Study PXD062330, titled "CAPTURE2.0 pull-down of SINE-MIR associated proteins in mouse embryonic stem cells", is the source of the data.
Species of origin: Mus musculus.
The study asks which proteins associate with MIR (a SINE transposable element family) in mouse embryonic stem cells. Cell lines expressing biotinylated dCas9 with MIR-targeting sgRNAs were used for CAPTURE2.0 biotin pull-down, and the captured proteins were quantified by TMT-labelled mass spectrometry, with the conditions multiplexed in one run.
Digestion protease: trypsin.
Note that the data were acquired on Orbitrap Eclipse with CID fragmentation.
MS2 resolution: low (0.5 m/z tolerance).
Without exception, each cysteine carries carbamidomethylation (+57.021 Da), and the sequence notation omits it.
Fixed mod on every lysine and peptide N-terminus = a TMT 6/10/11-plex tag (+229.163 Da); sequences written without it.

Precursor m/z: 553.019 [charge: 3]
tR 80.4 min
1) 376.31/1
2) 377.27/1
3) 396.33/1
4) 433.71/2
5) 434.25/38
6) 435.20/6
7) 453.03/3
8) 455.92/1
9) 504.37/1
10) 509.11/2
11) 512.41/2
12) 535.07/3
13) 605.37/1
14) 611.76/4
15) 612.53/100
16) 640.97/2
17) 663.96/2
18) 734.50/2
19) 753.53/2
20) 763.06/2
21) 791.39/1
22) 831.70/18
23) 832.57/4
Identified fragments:
* 434.25 = y4
* 453.03 = y6++
* 612.53 = b7++
* 435.20 = y4 M+1
Putative peptide: LTPLVLKPFGN (99%)
Modifications: only the fixed ones | Intensity explained: 74% | Cleavages seen: 2 of 10 | Specificity: one end was not made by the enzyme | Residues whose order the peaks leave open: L1-V5, L6-K7, P8-N11